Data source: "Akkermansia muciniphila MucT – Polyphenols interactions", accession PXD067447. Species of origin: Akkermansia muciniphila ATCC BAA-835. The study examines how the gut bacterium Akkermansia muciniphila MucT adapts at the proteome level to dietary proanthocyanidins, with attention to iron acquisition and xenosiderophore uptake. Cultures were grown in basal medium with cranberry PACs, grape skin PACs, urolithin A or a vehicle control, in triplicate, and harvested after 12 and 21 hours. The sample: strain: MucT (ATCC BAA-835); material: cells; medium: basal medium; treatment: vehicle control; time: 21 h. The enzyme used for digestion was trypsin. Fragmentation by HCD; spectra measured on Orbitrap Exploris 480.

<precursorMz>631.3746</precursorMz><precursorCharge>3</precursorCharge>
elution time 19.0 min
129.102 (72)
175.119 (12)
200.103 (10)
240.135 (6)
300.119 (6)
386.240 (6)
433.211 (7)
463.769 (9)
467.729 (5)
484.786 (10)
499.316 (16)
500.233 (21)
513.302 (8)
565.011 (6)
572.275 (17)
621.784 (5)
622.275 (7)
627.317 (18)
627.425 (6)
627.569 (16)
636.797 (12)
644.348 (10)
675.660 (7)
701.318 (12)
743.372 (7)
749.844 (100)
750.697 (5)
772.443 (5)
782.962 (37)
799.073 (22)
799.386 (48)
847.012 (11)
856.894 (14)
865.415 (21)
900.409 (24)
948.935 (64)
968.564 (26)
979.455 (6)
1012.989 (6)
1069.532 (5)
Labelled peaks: y1 at 175.12, y6 at 644.35, y7 at 772.44, y9 at 968.56, y9++ at 484.79, y15++ at 782.96, y16++ at 847.01, y16+++ at 565.01, b2 at 200.10, y6-NH3 at 627.32
Hits:
* AQKPVSLSIPVKGGQQVR, probability 0.90
Mods: none
Elemental formula: C83H146N26O24
Monoisotopic mass: 1891.1003 Da
Intensity explained: 20%
Cleavages seen: 6 of 17
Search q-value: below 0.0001
Source protein: PDZ domain-containing protein (Amuc_2107, B2UPN8)
Species: Akkermansia muciniphila